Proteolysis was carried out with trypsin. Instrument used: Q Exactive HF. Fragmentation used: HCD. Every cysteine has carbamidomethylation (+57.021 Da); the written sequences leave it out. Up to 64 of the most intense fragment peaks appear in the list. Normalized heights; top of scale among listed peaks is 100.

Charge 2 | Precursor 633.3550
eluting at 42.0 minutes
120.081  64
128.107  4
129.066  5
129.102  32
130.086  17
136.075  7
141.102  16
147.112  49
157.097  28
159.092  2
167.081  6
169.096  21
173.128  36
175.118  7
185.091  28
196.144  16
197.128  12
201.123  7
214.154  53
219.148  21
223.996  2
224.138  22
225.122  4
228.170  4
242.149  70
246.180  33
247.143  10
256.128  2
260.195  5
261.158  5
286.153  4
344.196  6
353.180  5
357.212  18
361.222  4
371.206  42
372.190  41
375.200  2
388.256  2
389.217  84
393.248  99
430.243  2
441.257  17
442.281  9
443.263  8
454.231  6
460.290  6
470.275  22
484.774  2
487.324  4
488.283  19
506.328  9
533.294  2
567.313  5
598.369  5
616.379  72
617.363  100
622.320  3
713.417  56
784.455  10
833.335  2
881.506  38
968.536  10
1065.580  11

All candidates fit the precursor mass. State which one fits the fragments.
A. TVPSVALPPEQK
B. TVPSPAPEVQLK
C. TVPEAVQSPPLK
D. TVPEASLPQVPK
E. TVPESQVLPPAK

B, i.e. TVPSPAPEVQLK. Matched ions (b and y): 8 for A, 14 for B, 7 for C, 6 for D and 6 for E.

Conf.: 99%
What each peak is:
y1-H2O: 129.102
y1-NH3: 130.086
y1: 147.112
a2: 173.128
b2: 201.123
internal SPA: 256.128
y2: 260.195
internal PSPA: 353.180
y6^2+: 357.212
y3: 388.256
y8^2+: 441.257
internal PEVQ: 454.231
y9^2+: 484.774
y4: 487.324
y10^2+: 533.294
internal PEVQL: 567.313
internal PAPEVQ: 622.320
y6: 713.417
y7: 784.455
y8: 881.506
y9: 968.536
y10: 1065.580